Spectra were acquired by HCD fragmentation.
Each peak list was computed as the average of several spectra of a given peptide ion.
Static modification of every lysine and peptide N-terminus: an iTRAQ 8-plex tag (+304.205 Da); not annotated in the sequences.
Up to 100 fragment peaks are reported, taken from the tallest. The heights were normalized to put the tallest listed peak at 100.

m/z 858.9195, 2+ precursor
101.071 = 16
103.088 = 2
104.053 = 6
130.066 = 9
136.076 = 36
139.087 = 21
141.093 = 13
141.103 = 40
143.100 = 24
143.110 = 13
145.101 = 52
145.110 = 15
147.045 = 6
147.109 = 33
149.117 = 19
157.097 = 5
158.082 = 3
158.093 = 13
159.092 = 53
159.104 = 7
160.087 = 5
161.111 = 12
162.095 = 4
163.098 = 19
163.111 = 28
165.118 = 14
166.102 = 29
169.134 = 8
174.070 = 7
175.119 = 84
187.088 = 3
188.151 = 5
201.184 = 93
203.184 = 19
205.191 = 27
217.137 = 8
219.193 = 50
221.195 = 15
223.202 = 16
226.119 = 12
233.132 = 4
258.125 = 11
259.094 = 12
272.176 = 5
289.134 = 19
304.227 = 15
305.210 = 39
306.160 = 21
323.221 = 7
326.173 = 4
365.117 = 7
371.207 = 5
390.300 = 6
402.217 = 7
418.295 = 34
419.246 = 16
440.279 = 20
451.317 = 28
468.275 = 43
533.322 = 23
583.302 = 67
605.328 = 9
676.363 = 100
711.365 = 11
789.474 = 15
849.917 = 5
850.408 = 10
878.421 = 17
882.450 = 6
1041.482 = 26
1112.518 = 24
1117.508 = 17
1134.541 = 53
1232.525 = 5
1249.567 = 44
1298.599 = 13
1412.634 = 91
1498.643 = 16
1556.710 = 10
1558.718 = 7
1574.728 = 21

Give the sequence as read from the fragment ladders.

Converting the precursor at m/z 858.9195 (2+) to neutral mass gives 1715.824 Da.

y series, C-terminal residue first, counted from water plus a proton (19.018):
y1 175.119: +156.101 = R
y2 306.160: +131.041 = M
y3 419.246: +113.086 = L/I
y4 605.328: +186.082 = W
y5 676.363: +71.035 = A
y7 878.421: +202.058 = a gap (could be A + M, or C + V, or D + S, in either order)
y9 1134.541: +256.120 = perhaps Q + Q
y10 1249.567: +115.026 = D
Beyond the last y ion, up to the whole peptide (MH+): 467.26 = Y with the terminal +304.21

We read the b series from the N-terminus, starting from a proton (1.007):
b1 468.275: +467.268 = Y with the terminal +304.21
b2 583.302: +115.027 = D
b3 711.365: +128.063 = Q
b ion 1041.482: +330.117 = a gap, not read here
b ion 1112.518: +71.036 = A
b ion 1298.599: +186.081 = W
Mass difference, last b ion to MH+ minus H2O: 400.22 = a gap, not read here

The complement of y 878.421 lies 128.05 from b 711.365: Q

What the steps support is YDQQ[202.058]AWLMR; they leave the rest open. Mass does not tell L from I, so L stands for either.

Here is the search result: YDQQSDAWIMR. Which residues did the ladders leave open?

The gap of 202.058 is SD, calculated 202.059.
Whole peptide: calculated 1715.824 Da, measured 1715.824.

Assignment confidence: very strong, 99%
Labelled peaks:
101.071,imm(Q)
104.053,imm(M)
136.076,imm(Y)
158.093,y1-NH3
159.092,imm(W)
175.119,y1
258.125,internal AW
289.134,y2-NH3
305.210,whole tag
306.160,y2
371.207,internal AWI
402.217,y3-NH3
419.246,y3
440.279,a1
468.275,b1
583.302,b2
605.328,y4
676.363,y5
711.365,b3
849.917,precursor-H2O^2
850.408,precursor-NH3^2
878.421,y7
1041.482,b6
1112.518,b7
1117.508,y9-NH3
1134.541,y9
1249.567,y10
1298.599,b8